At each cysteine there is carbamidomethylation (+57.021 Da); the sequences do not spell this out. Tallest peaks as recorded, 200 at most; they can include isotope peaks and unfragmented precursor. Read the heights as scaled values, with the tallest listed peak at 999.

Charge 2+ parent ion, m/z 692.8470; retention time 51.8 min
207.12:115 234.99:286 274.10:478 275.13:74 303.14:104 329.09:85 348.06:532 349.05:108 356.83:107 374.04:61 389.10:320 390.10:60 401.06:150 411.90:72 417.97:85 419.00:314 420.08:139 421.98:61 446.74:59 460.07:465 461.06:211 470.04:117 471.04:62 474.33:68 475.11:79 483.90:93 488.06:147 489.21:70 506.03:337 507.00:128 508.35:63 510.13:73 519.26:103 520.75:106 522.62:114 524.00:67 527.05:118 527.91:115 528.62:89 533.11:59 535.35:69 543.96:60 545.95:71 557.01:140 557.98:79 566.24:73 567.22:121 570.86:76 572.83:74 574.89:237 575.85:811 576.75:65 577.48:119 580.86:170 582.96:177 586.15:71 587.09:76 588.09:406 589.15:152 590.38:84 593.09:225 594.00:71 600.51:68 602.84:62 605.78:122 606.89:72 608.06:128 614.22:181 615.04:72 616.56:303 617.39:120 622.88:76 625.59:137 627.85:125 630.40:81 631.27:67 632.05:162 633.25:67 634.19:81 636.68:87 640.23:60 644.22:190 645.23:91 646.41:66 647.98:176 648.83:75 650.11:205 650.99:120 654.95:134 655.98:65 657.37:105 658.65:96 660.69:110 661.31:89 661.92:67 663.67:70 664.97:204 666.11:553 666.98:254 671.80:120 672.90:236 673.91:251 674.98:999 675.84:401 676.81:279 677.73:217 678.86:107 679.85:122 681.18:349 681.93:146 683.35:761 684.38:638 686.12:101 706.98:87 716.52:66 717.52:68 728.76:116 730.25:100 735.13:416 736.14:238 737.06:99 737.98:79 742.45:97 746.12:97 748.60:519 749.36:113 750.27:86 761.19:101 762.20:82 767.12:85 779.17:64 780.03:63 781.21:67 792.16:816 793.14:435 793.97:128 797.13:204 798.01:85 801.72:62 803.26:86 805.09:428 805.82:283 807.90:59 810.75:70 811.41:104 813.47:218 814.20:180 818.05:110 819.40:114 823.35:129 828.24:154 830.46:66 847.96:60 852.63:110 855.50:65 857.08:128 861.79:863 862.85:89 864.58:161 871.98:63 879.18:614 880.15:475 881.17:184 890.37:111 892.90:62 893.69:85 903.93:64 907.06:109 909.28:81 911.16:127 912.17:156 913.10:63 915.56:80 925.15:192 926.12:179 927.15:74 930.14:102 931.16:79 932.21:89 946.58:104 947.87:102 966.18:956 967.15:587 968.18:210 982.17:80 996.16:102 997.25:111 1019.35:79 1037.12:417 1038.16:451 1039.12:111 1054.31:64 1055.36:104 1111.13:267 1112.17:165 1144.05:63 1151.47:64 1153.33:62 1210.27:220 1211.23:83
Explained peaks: 234.99 b2; 274.10 y2; 348.06 b3; 389.10 y3; 390.10 y3 13C; 401.06 b4-18; 419.00 b4; 460.07 y4; 488.06 b5-18; 506.03 b5; 507.00 b5 13C; 575.85 y11^2+; 588.09 y5; 589.15 y5 13C; 593.09 b6; 594.00 b6 13C; 632.05 b7-18; 633.25 b7-18 13C; 650.11 b7; 683.35 precursor-18^2+; 735.13 y6; 736.14 y6 13C; 779.17 b8-18; 792.16 y7; 793.14 y7 13C; 797.13 b8; 798.01 b8 13C; 879.18 y8; 925.15 b9; 966.18 y9; 967.15 y9 13C; 1019.35 y10-18; 1037.12 y10; 1210.27 b12; 1211.23 b12 13C
ID: SFLASSGFQADVR
Estimated probability: 0.99
Lower-ranked matches: none
Modifications: none; Calculated mass: 1383.6783 Da; Mass error: +0.8 ppm; Intensity explained: 34%; Bond coverage: 11 of 12; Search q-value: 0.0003; Observed mass: 1383.679 Da; Stretches of unproven order: S1-F2

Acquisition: Enzymatic digestion was performed using trypsin. Ions fragmented via CID. Fragment masses are of low resolution, good to about 0.5 m/z.